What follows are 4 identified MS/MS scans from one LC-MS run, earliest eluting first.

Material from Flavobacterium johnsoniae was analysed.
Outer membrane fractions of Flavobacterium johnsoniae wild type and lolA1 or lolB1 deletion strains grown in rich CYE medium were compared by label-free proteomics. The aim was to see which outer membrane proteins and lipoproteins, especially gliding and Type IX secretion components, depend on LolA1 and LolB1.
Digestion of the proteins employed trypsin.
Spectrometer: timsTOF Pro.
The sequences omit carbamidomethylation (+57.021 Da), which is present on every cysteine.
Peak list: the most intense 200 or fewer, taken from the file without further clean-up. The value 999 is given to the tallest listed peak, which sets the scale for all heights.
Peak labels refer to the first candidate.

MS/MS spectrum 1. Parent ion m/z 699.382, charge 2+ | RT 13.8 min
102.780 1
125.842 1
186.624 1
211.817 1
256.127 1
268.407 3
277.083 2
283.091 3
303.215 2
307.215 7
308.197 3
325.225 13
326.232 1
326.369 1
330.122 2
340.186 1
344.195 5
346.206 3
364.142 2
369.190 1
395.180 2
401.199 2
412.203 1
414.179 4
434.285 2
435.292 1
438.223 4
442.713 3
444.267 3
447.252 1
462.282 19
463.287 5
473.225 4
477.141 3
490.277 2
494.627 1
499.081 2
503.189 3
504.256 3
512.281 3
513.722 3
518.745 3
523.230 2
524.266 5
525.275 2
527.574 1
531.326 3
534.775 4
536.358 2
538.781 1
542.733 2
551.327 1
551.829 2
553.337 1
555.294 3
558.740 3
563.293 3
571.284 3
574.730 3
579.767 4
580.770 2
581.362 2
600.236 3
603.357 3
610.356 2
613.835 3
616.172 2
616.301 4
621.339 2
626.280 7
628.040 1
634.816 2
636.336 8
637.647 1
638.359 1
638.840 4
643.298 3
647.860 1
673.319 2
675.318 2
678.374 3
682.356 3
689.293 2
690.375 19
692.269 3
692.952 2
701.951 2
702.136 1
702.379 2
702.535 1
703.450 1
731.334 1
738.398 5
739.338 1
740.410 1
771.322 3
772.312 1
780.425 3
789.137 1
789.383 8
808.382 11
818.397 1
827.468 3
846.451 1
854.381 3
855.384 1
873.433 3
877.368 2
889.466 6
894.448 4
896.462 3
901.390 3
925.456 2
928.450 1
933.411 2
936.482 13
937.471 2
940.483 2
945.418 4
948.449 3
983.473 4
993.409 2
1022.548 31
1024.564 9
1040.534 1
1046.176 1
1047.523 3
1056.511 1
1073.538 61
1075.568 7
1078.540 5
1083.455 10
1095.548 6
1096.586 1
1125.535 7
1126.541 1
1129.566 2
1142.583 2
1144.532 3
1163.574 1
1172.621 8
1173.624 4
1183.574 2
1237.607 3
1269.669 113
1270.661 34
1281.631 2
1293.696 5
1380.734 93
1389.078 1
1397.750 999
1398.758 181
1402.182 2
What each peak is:
y(2) +RK	303.215
y(4) +ID	531.326
y(7) +FEE	936.482
y(8) +H	1073.538
y(9) +V	1172.621
y(10) +P	1269.669
b(3) +KPV	325.225
b(4) +H	462.282
b(6) +FE	738.398
b(9) +EID	1095.548
y(8)-17	1056.511
b(3)-18	307.215
b(3)-17	308.197
b(4)-18	444.267
b(9)-17	1078.540
p-18^2	690.375
p	1397.750
b(4) 13C	463.287
y(9) 13C	1173.624
p 13C	1398.758
Matches: {"KPVHFEEIDRK": "90%"}
Calculated monoisotopic mass: 1396.7463 Da
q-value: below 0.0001
Precursor neutral mass: 1396.749 Da
Residues whose order the peaks leave open: F5-E6, I8-D9, R10-K11

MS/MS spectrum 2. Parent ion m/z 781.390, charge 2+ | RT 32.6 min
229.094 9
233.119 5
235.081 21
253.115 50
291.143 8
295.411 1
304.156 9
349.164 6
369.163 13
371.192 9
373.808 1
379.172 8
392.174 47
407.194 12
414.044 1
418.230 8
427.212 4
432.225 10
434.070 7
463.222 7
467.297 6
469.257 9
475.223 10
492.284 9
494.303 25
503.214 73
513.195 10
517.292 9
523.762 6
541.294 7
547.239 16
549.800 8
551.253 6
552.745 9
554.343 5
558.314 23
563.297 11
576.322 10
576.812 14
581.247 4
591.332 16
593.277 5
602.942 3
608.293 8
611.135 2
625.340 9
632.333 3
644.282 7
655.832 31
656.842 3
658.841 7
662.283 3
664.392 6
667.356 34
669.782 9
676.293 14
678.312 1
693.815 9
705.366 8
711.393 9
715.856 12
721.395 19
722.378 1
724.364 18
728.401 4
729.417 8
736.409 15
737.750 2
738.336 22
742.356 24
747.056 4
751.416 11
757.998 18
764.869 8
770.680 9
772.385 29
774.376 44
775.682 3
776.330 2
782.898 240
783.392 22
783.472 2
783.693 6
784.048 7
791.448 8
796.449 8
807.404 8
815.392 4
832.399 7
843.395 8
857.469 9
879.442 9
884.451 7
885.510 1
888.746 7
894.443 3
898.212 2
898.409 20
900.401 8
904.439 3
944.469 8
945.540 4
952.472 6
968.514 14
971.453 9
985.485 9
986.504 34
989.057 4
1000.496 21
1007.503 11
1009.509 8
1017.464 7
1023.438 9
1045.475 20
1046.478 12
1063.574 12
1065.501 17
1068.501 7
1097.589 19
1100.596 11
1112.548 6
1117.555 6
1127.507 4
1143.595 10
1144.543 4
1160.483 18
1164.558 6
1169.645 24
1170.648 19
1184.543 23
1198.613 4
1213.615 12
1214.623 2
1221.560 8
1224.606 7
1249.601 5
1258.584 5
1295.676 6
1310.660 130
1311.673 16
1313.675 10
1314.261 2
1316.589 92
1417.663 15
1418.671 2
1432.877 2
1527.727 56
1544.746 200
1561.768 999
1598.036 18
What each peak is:
y(4)	418.230
y(5) +V	517.292
y(7) +GF	721.395
y(8) +Y	884.451
y(10) +ID	1112.548
y(11) +T	1213.615
y(12) +P	1310.660
y(12)^2	655.832
y(13)^2 +H	724.364
b(3) +NHP	349.164
b(5) +TI	563.297
b(6) +D	678.312
b(8) +YG	898.409
b(9) +F	1045.475
b(10) +V	1144.543
b(12) +GD	1316.589
y(13)-17^2	715.856
b(2)-17	235.081
b(10)-17	1127.507
b(11)-17	1184.543
p-18^2	772.385
p	1561.768
b(9) 13C	1046.478
y(11) 13C	1214.623
y(12) 13C	1311.673
Matches: {"NHPTIDYGFVGDVK": "99%"}
Calculated monoisotopic mass: 1560.7573 Da
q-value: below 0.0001
Precursor neutral mass: 1560.765 Da
Residues whose order the peaks leave open: G11-D12, V13-K14

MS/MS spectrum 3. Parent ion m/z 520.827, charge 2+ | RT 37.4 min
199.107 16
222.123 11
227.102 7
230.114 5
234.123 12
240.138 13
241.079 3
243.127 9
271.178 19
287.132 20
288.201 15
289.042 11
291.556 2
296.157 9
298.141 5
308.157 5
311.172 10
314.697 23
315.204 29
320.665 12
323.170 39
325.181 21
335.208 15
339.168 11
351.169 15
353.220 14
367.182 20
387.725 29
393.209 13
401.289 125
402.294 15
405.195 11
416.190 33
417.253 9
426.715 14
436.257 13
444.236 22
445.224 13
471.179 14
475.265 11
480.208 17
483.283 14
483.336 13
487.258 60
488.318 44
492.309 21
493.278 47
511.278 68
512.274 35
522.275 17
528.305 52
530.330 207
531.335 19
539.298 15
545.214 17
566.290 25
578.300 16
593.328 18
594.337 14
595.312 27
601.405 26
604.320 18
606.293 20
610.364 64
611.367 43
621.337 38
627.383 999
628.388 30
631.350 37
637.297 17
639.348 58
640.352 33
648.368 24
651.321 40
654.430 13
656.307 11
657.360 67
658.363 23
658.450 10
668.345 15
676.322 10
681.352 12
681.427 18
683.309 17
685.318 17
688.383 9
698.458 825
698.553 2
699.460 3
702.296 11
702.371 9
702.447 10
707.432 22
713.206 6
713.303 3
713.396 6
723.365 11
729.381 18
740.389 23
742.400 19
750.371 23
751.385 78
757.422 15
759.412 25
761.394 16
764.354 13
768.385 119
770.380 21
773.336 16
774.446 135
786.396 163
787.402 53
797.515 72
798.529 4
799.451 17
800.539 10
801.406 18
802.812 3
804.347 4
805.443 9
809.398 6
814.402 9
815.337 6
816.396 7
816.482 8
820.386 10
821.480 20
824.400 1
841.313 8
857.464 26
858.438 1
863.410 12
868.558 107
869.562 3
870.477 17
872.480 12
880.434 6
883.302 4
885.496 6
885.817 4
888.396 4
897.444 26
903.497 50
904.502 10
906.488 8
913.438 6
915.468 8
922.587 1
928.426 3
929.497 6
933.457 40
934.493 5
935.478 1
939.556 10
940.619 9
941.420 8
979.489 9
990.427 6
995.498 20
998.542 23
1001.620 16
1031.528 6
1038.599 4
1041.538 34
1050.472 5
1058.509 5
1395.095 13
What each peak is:
y(2) +LR	288.201
y(4) +TV	488.318
y(5) +L	601.405
y(6) +P	698.458
y(7) +V	797.515
y(8) +A	868.558
y(2)-17	271.178
y(6)-17	681.427
y(9)-17	922.587
b(4)-18	325.181
y(6) 13C	699.460
y(8) 13C	869.562
Matches: {"TAAVPLTVLR": "99%"}
Calculated monoisotopic mass: 1039.6390 Da
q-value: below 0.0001
Precursor neutral mass: 1039.639 Da
Residues whose order the peaks leave open: T1-A2, T7-V8, L9-R10
Probable second peptide in the scan: EKLGTQEFPEILR, charge 3, m/z 520.62; its peaks: y(3) 401.289, y(4) 530.330, y(5) 627.383, y(6) 774.446, b(7) 786.396, y(7) 903.497

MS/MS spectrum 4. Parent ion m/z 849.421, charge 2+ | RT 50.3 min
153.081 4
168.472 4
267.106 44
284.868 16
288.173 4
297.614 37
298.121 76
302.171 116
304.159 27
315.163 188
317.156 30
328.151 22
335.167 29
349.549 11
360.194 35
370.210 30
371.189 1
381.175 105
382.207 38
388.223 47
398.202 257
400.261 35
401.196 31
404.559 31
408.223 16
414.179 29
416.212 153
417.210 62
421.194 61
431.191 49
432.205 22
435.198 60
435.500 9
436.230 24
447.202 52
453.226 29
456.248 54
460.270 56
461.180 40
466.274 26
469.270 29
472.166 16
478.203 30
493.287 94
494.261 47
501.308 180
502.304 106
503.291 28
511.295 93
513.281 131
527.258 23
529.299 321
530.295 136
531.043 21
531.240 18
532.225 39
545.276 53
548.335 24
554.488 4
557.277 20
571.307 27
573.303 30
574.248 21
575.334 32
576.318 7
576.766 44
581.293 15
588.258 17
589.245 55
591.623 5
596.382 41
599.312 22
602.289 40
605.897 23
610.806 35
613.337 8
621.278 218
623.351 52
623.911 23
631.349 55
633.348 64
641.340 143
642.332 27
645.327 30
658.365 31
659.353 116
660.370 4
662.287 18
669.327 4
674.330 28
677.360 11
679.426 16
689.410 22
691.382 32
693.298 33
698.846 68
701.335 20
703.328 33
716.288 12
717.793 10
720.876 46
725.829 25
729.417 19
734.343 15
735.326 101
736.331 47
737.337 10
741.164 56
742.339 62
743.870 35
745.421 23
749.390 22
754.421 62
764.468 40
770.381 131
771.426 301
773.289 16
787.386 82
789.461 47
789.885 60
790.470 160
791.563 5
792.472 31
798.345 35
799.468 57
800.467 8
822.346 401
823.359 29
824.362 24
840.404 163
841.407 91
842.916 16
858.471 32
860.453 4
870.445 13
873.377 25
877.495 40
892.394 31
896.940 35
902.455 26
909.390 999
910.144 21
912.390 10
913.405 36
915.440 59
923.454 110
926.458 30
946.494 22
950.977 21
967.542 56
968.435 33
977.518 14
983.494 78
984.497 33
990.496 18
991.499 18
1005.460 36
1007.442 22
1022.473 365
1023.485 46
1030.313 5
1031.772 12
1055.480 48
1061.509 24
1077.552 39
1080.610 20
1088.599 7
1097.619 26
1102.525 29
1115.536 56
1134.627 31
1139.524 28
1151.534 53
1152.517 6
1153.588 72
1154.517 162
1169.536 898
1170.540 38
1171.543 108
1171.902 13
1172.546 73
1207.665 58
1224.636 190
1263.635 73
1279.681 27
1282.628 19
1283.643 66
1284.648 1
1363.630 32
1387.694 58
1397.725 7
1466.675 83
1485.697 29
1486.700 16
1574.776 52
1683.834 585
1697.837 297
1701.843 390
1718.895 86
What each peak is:
y(2) +ER	304.159
y(3) +M	435.198
y(4) +W	621.278
y(5) +N	735.326
y(6) +S	822.346
y(7) +S	909.390
y(8) +L	1022.473
y(9) +F	1169.536
y(10) +I	1282.628
y(11)^2 +N	698.846
y(12)^2 +S	742.339
b(3) +TIS	302.171
b(4) +N	416.212
b(5) +I	529.299
b(7) +FL	789.461
b(10) +SSN	1077.552
b(11) +W	1263.635
y(8)-17	1005.460
y(9)-18	1151.534
y(9)-17	1152.517
y(9)-17^2	576.766
y(12)-17	1466.675
y(13)-18^2	789.885
b(4)-18	398.202
b(5)-18	511.295
b(6)-18	658.365
b(6)-17	659.353
b(7)-18	771.426
b(8)-18	858.471
b(9)-17	946.494
p-18^2	840.404
p	1697.837
internal ISN	315.163
y(5) 13C	736.331
y(5) 13C2	737.337
y(8) 13C	1023.485
y(9) 13C	1170.540
Matches: {"TISNIFLSSNWMER": "99%"}
Calculated monoisotopic mass: 1696.8243 Da
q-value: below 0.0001
Precursor neutral mass: 1696.827 Da
Residues whose order the peaks leave open: T1-I2, E13-R14